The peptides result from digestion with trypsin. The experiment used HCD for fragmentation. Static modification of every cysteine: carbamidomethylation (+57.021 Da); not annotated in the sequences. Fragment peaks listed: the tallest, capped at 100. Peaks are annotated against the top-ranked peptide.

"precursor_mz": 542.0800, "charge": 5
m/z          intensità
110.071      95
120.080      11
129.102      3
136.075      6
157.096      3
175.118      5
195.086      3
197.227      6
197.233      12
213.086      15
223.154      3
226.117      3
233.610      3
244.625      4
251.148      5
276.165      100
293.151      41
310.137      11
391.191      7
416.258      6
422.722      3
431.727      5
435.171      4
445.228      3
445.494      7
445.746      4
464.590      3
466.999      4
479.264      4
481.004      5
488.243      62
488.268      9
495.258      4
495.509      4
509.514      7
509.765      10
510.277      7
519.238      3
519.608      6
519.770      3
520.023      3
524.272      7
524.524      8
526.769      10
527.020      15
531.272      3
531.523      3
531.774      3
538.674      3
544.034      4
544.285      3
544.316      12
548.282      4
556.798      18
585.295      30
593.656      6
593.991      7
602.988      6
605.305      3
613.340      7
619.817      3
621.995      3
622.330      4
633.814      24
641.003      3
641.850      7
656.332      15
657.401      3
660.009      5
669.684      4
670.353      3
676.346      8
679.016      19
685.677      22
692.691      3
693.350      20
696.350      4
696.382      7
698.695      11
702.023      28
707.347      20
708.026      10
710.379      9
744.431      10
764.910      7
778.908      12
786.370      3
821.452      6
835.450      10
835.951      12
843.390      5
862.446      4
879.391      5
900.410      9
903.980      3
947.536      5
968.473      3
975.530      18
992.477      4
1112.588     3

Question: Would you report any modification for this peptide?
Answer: Modifications to report: none.

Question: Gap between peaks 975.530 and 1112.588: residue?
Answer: The observed gap, 137.058, agrees with the residue mass of histidine (H), 137.059.

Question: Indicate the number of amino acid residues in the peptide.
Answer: 26 residues long.

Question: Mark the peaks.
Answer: 175.118 = y1 +R | 276.165 = y2 +T | 391.191 = y3 +D | 488.243 = y4 +P | 244.625 = y4 2+ | 585.295 = y5 +P | 293.151 = y5 2+ | 786.370 = y8 +GGS | 843.390 = y9 +G | 900.410 = y10 +G | 519.238 = y11 2+ +H | 195.086 = b2 +HG | 233.610 = b4 2+ +DR | 862.446 = b8 | 431.727 = b8 2+ | 975.530 = b9 +L | 488.268 = b9 2+ | 1112.588 = b10 +H | 556.798 = b10 2+ | 613.340 = b11 2+ +L | 641.850 = b12 2+ +G | 710.379 = b13 2+ +H | 778.908 = b14 2+ +H | 519.608 = b14 3+ | 835.450 = b15 2+ +L | 903.980 = b16 2+ +H | 602.988 = b16 3+ | 621.995 = b17 3+ +G | 641.003 = b18 3+ +G | 660.009 = b19 3+ +G | 679.016 = b20 3+ +G | 708.026 = b21 3+ +S | 422.722 = b8-H2O 2+ | 479.264 = b9-H2O 2+ | 548.282 = b10-NH3 2+ | 947.536 = a9 | 538.674 = precursor-NH3 5+ | 213.086 = internal PD | 223.154 = internal LH-CO | 251.148 = internal LH | 310.137 = internal PPD | 445.228 = internal HLGH | 110.071 = immonium H | 622.330 = b17 3+ M+1 | 835.951 = b15 2+ M+1

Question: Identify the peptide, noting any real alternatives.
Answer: HGDRVPLSLHLGHHLHGGGGSPPDTR
Confidence in the match: secure

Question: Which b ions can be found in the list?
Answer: b2, b4, b8, b9, b10, b11, b12, b13, b14, b15, b16, b17, b18, b19, b20 and b21.

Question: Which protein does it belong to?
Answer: 3'-5' exoribonuclease HELZ2 (HELZ2, Q9BYK8), residues 1817 to 1842.

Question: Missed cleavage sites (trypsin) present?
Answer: 1: after R4.